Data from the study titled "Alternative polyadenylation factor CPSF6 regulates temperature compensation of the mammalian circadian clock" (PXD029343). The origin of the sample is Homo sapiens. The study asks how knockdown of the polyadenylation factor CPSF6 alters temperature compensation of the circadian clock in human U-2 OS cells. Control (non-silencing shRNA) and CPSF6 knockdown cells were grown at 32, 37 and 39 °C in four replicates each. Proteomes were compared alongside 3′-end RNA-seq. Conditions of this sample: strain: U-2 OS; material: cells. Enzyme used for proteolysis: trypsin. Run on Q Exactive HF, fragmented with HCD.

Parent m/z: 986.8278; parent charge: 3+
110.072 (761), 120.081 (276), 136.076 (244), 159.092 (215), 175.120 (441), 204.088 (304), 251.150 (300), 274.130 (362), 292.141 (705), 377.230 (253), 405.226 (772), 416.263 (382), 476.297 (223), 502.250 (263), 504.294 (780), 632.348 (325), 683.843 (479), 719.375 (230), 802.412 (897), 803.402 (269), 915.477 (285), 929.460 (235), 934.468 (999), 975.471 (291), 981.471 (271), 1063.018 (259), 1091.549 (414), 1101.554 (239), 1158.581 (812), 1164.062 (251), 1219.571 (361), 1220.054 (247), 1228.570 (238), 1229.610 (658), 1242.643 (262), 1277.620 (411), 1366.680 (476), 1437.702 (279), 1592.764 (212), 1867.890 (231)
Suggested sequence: GPHLVQSDGTVPFWAHAGN[Deamidated]AIPSSDQIR
Certainty: very likely, 95%
PTMs: deamidation on N19
Molecular formula: C131H196N38O41
Calculated monoisotopic mass: 2957.4420 Da
Precursor error: +6.6 ppm
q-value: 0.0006
Protein: Protein ERGIC-53 (LMAN1, P49257)
Measured neutral mass: 2957.462 Da
Identified fragments:
110.072 761 Imm-H
120.081 276 Imm-F
136.076 244 unknown
159.092 215 Imm-W
175.120 441 y1
204.088 304 unknown
251.150 300 int. HL
274.130 362 b3-H2O
292.141 705 b3
377.230 253 a4
405.226 772 b4
416.263 382 y3
476.297 223 a5
502.250 263 int. PFWA
504.294 780 b5
632.348 325 b6
683.843 479 y13 2+
719.375 230 b7
802.412 897 y7
803.402 269 y15-H2O 2+
915.477 285 y8
929.460 235 b18 2+
934.468 999 y17 2+
975.471 291 b10-NH3
981.471 271 unknown
1063.018 259 y20 2+
1091.549 414 b11
1101.554 239 y10
1158.581 812 y11
1164.062 251 y22 2+
1219.571 361 y23-NH3 2+
1220.054 247 unknown
1228.570 238 unknown
1229.610 658 y12
1242.643 262 unknown
1277.620 411 y24 2+
1366.680 476 y13
1437.702 279 y14
1592.764 212 b15
1867.890 231 y17